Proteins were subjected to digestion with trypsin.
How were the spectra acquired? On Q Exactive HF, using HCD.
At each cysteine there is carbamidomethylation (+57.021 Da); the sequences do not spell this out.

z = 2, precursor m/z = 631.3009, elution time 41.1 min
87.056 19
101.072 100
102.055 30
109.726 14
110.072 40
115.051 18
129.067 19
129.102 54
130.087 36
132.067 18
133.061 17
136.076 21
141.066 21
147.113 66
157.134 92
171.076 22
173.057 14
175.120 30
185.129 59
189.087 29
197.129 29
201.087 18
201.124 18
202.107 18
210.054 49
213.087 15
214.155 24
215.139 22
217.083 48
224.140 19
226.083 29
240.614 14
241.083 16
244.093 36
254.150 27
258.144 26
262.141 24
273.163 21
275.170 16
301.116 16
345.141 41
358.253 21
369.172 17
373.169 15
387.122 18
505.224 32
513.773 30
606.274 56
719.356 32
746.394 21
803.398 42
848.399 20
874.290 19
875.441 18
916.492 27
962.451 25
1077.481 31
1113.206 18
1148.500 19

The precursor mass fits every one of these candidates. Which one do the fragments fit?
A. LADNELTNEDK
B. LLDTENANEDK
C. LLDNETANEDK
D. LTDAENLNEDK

A

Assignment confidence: 0.99
Labelled peaks:
imm N: 87.056
imm E: 102.055
y1-18: 129.102
y1-17: 130.087
y1: 147.113
a2: 157.134
b2: 185.129
y2: 262.141
int(ADN): 301.116
int(TNE): 345.141
y3-18: 373.169
y4: 505.224
y5: 606.274
y6: 719.356
y7: 848.399
y8: 962.451
y9: 1077.481
y10: 1148.500